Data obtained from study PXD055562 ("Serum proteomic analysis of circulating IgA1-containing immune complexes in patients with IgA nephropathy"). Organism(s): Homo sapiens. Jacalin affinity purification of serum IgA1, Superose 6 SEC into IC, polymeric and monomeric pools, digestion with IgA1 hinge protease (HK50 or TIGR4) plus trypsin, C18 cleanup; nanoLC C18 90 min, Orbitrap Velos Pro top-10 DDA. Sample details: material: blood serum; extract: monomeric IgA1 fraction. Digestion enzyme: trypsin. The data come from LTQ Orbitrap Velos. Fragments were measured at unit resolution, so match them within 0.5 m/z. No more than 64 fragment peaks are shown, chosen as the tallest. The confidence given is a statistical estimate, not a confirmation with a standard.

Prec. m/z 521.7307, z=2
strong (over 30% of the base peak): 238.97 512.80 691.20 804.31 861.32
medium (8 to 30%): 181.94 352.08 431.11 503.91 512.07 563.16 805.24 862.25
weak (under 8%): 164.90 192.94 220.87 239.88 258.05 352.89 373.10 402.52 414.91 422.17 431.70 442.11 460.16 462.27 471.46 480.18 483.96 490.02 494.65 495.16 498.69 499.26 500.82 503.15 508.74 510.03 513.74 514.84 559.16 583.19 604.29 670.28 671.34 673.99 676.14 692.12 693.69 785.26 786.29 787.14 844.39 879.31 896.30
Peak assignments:
  181.94 y1
  238.97 y2
  352.08 y3
  352.89 y3 M+1
  373.10 b3
  431.11 b8^2
  460.16 b4
  480.18 y4
  512.80 precursor-H2O^2
  563.16 b5
  583.19 y5
  670.28 y6
  671.34 y6 M+1
  691.20 b6
  692.12 b6 M+1
  785.26 y7
  804.31 b7
  805.24 b7 M+1
  861.32 b8
  862.25 b8 M+1
Suggested sequence: KEDSCQLGY
Confidence: 99%
Formula: C43H67N11O17S; Theoretical neutral mass: 1041.4437 Da; Explained intensity: 83%; Bond coverage: 7 of 8; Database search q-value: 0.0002; Source protein: Protein AMBP (AMBP, P02760); Location: 227-235; Neutral mass: 1041.447 Da; Cleavage: one end was not made by the enzyme